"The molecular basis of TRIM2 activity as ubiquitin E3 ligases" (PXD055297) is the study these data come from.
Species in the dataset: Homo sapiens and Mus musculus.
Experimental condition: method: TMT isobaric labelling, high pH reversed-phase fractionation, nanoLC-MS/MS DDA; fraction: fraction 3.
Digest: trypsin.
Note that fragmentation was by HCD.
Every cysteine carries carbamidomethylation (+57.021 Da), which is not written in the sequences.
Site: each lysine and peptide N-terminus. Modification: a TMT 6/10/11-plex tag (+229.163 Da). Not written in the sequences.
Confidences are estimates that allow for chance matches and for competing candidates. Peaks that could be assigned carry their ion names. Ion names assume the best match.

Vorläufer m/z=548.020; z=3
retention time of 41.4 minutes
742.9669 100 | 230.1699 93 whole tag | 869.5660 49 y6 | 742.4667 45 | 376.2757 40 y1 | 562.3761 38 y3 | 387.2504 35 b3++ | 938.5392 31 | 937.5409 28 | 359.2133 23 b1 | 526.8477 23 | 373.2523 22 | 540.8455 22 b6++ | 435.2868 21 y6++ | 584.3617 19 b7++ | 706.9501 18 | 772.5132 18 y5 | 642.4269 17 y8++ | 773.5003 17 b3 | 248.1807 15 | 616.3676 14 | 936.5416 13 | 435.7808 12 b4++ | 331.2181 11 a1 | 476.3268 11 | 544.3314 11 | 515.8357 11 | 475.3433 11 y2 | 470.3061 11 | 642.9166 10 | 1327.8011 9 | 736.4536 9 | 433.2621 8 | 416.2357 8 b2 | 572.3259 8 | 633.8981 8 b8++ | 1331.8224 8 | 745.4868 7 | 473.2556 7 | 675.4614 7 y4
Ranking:
1. EGKPPISVK, probability 0.99
Modified residues: only the fixed ones; Molecular formula: C67[13C]12H135N14[15N]3O19; Theoretical neutral mass: 1641.0434 Da; Cleavages seen: 8 of 8; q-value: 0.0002; Neutral mass: 1641.038 Da; Residues the ladder does not order: none